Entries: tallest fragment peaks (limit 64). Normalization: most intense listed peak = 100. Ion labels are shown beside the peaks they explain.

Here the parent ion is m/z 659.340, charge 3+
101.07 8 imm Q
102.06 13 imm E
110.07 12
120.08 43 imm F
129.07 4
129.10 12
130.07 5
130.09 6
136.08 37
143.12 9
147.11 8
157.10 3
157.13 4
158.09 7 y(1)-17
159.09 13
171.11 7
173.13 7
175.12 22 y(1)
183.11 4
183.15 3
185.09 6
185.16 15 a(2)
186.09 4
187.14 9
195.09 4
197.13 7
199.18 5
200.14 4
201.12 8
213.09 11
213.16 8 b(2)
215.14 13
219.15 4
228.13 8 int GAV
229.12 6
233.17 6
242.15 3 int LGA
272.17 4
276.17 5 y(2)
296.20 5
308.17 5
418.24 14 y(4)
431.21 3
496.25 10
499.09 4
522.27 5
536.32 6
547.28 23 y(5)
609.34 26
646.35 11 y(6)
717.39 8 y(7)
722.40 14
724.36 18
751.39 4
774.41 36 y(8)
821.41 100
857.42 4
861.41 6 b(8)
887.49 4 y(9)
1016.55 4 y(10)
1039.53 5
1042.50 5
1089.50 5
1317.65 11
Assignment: LVSQDNFGVELGAVEAATR
Estimated confidence: 99%
Theoretical neutral mass: 1975.0011 Da | Matched intensity: 34% | Bond coverage: 11 of 18 | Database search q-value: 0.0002 | Protein match: Spectrin beta chain (sptbn2, A0AB32TRJ9) | Residues: 447-465 | Protein's organism: Danio rerio | Observed mass: 1974.998 Da

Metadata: The sample originates from Danio rerio. Conditions of this sample: material: larval heads. The digesting enzyme was trypsin. Run on Q Exactive. Charge deconvolution was applied to those fragments whose charge was readable.